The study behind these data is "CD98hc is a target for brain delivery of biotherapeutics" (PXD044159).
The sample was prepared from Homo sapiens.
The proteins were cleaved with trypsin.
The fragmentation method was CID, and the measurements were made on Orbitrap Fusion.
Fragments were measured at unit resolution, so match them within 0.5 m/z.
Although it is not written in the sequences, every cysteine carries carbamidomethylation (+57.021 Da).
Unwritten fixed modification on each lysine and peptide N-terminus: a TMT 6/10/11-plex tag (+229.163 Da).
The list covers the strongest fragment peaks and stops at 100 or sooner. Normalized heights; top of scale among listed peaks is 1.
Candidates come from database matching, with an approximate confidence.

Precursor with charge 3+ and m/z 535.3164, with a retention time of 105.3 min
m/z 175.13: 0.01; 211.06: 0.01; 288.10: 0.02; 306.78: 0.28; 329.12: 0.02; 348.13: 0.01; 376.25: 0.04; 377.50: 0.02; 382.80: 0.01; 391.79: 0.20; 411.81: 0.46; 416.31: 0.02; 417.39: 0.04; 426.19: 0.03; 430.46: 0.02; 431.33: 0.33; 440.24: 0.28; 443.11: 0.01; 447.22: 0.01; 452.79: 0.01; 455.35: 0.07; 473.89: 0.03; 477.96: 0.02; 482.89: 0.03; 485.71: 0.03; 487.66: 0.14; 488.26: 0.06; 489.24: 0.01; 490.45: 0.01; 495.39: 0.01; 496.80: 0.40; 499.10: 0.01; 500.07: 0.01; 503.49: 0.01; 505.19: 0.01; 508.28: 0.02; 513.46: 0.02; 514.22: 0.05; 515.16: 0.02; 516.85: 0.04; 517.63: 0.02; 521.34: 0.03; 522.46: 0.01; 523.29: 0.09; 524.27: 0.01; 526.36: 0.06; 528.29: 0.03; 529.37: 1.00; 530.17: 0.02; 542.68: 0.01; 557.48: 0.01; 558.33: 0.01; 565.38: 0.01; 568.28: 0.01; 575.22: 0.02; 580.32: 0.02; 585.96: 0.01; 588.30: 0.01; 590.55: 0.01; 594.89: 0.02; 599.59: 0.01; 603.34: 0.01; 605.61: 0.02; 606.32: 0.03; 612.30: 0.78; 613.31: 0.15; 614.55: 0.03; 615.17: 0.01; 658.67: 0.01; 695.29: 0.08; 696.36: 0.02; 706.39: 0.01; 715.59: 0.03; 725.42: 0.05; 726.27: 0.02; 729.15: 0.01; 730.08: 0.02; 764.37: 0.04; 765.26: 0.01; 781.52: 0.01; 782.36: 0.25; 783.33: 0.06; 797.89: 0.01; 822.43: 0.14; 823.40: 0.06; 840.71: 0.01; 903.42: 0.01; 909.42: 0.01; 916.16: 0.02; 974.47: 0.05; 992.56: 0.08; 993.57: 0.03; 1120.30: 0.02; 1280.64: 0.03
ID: VPPGDSPLPVQLR
How sure: 99%
Monoisotopic mass: 1602.9296 Da
Precursor mass error: -1.4 ppm
Share of listed intensity explained: 81%
Bond coverage: 9 of 12
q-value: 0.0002
Protein: Laminin subunit gamma-3 (LAMC3, Q9Y6N6)
Location: 564-576
Peaks accounted for: y(5)^2 306.78, b(1) 329.12, b(6)^2 391.79, y(7)^2 411.81, y(3) 416.31, b(2) 426.19, b(7)-H2O^2 431.33, b(7)^2 440.24, y(8)^2 455.35, b(8)-H2O^2 487.66, b(8)^2 496.80, b(3) 523.29, b(3) iso1 524.27, precursor-H2O^3 529.37, b(10)^2 594.89, y(5) 612.30, y(5) iso1 613.31, b(5) 695.29, b(5) iso1 696.36, b(12)^2 715.59, y(6) 725.42, y(6) iso1 726.27, b(6)-H2O 764.37, b(6)-H2O iso1 765.26, b(6) 782.36, b(6) iso1 783.33, y(7) 822.43, y(7) iso1 823.40, b(8)-H2O 974.47, b(8) 992.56, b(8) iso1 993.57